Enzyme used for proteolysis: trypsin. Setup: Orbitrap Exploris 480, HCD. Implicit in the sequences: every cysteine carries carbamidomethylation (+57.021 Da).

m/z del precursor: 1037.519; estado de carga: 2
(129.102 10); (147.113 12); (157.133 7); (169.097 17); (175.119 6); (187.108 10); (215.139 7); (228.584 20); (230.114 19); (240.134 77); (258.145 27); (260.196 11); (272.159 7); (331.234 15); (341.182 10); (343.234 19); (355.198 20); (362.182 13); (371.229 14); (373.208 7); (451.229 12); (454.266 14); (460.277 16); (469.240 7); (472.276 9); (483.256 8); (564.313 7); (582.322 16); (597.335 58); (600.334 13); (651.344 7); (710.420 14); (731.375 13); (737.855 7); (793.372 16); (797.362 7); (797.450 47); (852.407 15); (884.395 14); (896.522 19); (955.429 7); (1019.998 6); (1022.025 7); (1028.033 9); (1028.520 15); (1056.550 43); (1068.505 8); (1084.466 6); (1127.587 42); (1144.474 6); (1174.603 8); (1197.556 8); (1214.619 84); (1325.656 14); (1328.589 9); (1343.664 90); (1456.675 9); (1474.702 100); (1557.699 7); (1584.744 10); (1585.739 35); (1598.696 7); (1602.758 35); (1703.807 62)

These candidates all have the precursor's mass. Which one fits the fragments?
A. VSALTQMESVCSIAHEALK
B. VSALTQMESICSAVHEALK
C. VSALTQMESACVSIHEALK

C, VSALTQMESACVSIHEALK. b and y ions with a match: 20 for A, 19 for B and 23 for C.

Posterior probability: 99%
Explained peaks: y1 at 147.11 | y2 at 260.20 | y3 at 331.23 | y4 at 460.28 | y5 at 597.34 | y6 at 710.42 | y7 at 797.45 | y8 at 896.52 | y9 at 1056.55 | y10 at 1127.59 | y11 at 1214.62 | y12 at 1343.66 | y13 at 1474.70 | y13^2 at 737.86 | y14 at 1602.76 | y15 at 1703.81 | y15^2 at 852.41 | b2 at 187.11 | b3 at 258.15 | b4 at 371.23 | b5 at 472.28 | b6 at 600.33 | b7 at 731.38 | y1-18 at 129.10 | y12-18 at 1325.66 | y14-18 at 1584.74 | y14-17 at 1585.74 | y14-17^2 at 793.37 | b2-18 at 169.10 | b3-18 at 240.13 | b5-18 at 454.27 | b6-18 at 582.32 | a4 at 343.23 | parent-18^2 at 1028.52 | internal-LT at 215.14 | internal-TQ at 230.11 | internal-SAL at 272.16 | internal-SALT at 373.21 | internal-IHEA at 451.23